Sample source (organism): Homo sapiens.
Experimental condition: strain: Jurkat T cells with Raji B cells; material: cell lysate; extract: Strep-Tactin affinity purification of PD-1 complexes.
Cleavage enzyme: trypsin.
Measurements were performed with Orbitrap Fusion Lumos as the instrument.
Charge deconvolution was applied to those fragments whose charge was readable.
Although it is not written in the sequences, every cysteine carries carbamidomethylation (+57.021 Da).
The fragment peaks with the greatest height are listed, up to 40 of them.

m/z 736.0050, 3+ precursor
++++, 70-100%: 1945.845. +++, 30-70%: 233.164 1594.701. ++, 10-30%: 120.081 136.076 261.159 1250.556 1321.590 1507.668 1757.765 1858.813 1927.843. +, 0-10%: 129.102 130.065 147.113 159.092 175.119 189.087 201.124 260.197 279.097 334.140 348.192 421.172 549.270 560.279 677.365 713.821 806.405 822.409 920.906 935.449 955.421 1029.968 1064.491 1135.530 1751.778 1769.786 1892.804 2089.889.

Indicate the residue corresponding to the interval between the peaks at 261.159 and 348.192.
The match is serine (S): gap 87.033, residue mass 87.032.

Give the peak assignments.
147.113 y_1 +K; 260.197 y_2 +L; 549.270 y_4 +CE; 677.365 y_5 +K; 806.405 y_6 +E; 935.449 y_7 +E; 1064.491 y_8 +E; 1135.530 y_9 +A; 1250.556 y_10 +D; 1321.590 y_11 +A; 1507.668 y_12 +W; 1594.701 y_13 +S; 1757.765 y_14 +Y; 1858.813 y_15 +T; 1945.845 y_16 +S; 1029.968 y_17(2+) +I; 261.159 b_2 +FI; 348.192 b_3 +S; 129.102 y_1-H2O; 920.906 y_15-H2O(2+); 1927.843 y_16-H2O; 233.164 a_2; 189.087 int. ST; 201.124 int. IS; 120.081 F immonium; 136.076 Y immonium; 159.092 W immonium

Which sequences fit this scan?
{"FISTYSWADAEEEKCELK": 0.99}